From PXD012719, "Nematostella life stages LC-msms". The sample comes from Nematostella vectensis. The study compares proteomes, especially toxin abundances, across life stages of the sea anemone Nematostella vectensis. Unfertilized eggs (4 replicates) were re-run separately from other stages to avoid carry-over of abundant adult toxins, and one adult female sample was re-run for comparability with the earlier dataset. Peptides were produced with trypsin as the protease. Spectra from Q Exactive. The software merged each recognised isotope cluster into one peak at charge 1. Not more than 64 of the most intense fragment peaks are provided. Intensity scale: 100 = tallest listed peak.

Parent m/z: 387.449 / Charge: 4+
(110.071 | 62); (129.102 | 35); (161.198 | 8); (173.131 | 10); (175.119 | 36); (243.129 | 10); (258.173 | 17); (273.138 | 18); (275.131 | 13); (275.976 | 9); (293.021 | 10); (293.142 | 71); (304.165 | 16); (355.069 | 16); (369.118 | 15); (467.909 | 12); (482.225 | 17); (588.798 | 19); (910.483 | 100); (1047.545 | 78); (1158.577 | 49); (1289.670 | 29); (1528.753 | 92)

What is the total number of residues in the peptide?
12 amino acid residues.

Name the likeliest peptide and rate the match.
* QEIEHHEEAIRR (secure, 99%)

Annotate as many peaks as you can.
imm(H) = 110.071, y1 = 175.119, y4²⁺ = 258.173, y7³⁺ = 304.165, b4-H2O = 482.225, y9²⁺ = 588.798, y7 = 910.483, y8 = 1047.545, y9-H2O = 1158.577, y10 = 1289.670